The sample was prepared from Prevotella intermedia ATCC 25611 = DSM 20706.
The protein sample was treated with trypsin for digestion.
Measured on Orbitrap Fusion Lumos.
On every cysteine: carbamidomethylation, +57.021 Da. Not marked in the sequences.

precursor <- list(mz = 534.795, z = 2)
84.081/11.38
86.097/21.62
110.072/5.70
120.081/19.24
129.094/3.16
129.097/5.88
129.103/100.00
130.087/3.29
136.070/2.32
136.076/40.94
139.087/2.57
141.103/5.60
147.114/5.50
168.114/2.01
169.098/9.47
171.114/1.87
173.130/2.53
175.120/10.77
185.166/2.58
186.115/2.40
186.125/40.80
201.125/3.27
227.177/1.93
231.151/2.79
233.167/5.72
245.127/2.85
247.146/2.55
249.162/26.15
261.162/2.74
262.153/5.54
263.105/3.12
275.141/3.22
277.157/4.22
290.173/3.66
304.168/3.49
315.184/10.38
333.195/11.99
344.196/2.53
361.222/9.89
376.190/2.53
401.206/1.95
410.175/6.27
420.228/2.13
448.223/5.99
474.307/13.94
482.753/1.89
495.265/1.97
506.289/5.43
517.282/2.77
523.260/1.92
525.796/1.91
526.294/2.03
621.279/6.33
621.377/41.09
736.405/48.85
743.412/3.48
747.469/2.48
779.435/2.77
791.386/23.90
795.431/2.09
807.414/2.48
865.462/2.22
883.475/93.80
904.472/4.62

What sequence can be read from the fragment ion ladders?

Neutral precursor mass: 1067.575 Da, from m/z 534.795 at charge 2+.

The y ions, taken from the C-terminus, build up from water plus a proton (19.018):
y1 175.120: +156.102 = R
y2 262.153: +87.033 = S
y3 361.222: +99.069 = V
y4 474.307: +113.085 = L/I
y5 621.377: +147.070 = F
y6 736.405: +115.028 = D
y7 883.475: +147.070 = F
Difference between MH+ and the last y ion: 185.11 = a gap that fits G + K (order open)

Reading the b ions from the N-terminus, with a proton (1.007) as the start:
b2 186.125: +185.118 = a gap that fits G + K (order open)
b3 333.195: +147.070 = F
b4 448.223: +115.028 = D

Combined: <185.118>FDFLVSR. These steps give only the mass of each gap. Leu and Ile weigh the same, so both are written L.

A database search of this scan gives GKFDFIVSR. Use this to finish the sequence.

- GK: calculated 185.116, observed 185.118
Total: 1067.576 Da calculated, 1067.575 Da from the precursor.

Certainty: near certain
Peak annotations: 175.120 = y1; 262.153 = y2; 361.222 = y3; 474.307 = y4; 621.377 = y5; 736.405 = y6; 883.475 = y7; 506.289 = y8^2; 186.125 = b2; 333.195 = b3; 448.223 = b4; 245.127 = y2-NH3; 344.196 = y3-NH3; 865.462 = y7-H2O; 168.114 = b2-H2O; 169.098 = b2-NH3; 315.184 = b3-H2O; 420.228 = a4; 525.796 = precursor-H2O^2; 233.167 = FI-CO internal; 261.162 = FI internal; 263.105 = FD internal; 376.190 = DFI internal; 410.175 = FDF internal; 523.260 = FDFI internal; 84.081 = immonium K-NH3; 86.097 = immonium L/I; 120.081 = immonium F; 526.294 = precursor-H2O^2 isotope